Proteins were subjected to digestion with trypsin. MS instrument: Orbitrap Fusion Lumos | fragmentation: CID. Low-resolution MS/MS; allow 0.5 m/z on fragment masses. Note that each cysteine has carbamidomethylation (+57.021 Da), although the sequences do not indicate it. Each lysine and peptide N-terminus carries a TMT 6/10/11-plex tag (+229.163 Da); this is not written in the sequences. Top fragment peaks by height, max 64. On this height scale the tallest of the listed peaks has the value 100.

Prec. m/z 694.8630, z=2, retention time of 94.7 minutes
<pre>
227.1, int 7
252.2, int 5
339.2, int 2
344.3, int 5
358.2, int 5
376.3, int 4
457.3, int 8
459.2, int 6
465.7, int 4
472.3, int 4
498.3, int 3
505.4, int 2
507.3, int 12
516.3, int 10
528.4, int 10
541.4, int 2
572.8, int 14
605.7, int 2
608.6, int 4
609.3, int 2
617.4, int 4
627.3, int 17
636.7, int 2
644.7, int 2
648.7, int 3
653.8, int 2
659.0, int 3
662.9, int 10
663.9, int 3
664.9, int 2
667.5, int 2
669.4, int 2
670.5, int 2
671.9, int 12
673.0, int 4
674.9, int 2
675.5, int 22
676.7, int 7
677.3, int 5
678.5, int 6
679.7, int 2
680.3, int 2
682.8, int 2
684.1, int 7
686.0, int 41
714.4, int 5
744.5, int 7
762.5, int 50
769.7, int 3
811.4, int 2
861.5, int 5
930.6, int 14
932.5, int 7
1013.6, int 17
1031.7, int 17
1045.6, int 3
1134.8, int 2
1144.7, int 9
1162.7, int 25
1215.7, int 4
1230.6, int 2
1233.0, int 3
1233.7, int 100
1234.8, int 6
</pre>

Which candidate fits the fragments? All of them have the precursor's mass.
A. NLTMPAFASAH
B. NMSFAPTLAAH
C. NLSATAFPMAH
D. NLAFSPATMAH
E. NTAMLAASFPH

Candidate D. Matches (b and y ions) = 7 for A, 8 for B, 10 for C, 17 for D and 5 for E.

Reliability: confident, 99%
Peak annotations:
227.1,y2
344.3,b1
358.2,y3
457.3,b2
459.2,y4
528.4,b3
609.3,y6-H2O
627.3,y6
675.5,b4
676.7,b4 13C
686.0,p-H2O++
714.4,y7
744.5,b5-H2O
762.5,b5
861.5,y8
930.6,b7
932.5,y9
1013.6,b8-H2O
1031.7,b8
1045.6,y10
1144.7,b9-H2O
1162.7,b9
1215.7,b10-H2O
1233.7,b10
1234.8,b10 13C